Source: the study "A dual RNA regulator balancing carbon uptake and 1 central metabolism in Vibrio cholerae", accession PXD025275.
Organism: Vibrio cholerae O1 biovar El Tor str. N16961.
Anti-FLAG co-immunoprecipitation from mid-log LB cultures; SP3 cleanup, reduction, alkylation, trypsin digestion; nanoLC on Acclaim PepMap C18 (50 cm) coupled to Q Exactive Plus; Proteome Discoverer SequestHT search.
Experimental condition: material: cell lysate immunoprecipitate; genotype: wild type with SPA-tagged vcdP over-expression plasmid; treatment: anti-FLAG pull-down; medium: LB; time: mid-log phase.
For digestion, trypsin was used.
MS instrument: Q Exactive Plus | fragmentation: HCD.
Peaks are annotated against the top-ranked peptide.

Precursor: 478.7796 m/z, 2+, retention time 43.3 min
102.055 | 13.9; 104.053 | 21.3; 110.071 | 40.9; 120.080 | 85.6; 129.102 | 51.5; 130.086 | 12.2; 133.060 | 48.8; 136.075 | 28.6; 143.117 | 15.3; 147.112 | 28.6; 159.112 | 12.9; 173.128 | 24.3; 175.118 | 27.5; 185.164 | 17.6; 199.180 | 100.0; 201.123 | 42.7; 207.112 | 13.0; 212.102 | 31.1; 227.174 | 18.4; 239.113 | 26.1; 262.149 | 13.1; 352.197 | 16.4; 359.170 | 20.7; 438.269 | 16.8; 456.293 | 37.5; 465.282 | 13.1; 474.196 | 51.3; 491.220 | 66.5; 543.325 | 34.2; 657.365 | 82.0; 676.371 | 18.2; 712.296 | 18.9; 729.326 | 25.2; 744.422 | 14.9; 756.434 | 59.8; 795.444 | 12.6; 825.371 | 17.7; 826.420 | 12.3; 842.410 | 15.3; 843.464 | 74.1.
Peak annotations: 175.118 y1 +R; 456.293 y4 +PIA; 543.325 y5 +S; 657.365 y6 +N; 756.434 y7 +V; 843.464 y8 +S; 201.123 b2 +IS; 173.128 a2
Peptide call: ISVNSPIAR
Reliability: very strong, 99%
Precursor mass error: -0.5 ppm
Intensity explained: 30%
Bond coverage: 6 of 8
Source protein: Transcription elongation factor GreA (greA, Q9KU89)
Residues: 119-127
Species: Vibrio cholerae
Measured neutral mass: 955.545 Da
Residues the ladder does not order: P6-A8